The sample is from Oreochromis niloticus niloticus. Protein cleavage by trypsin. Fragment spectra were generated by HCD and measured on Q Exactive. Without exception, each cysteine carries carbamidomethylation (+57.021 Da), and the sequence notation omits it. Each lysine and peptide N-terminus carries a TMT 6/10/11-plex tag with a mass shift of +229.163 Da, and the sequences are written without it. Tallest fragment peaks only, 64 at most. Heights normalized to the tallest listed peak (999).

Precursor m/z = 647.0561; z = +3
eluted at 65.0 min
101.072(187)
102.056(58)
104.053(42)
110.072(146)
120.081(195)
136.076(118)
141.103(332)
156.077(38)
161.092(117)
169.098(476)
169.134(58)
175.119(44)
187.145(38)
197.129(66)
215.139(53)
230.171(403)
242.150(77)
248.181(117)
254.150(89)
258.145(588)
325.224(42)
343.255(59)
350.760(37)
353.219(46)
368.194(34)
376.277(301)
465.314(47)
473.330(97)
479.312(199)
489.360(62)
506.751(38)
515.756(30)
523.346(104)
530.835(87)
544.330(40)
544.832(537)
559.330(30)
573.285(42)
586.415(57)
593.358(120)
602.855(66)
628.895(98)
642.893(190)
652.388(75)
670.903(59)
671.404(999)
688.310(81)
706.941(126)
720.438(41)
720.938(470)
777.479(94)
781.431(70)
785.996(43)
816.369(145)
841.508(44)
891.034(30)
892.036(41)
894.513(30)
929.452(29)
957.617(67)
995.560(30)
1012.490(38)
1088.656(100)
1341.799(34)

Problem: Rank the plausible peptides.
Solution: IKQEMPVGVLQPAA (prob. 99%)

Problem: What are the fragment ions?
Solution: 671.404 b8(2+) | 258.145 y3 | 544.832 b5(2+) | 169.098 int. PA | 720.938 b9(2+) | 230.171 tag ion | 141.103 int. PA-CO | 479.312 b4(2+) | 642.893 b7(2+) | 101.072 imm Q | 593.358 b6(2+) | 161.092 y2 | 1088.656 b5 | 777.479 b10(2+) | 254.150 int. PVG | 242.150 int. LQ | 957.617 b4 | 197.129 int. PV | 343.255 b1 | 169.134 int. PV-CO | 102.056 imm E | 353.219 int. PVGV | 841.508 b11(2+) | 104.053 imm M | 350.760 b2(2+) | 1341.799 b8 | 368.194 y4-H2O

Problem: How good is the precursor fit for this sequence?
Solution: Calculated m/z: 647.0532; error: +4.5 ppm.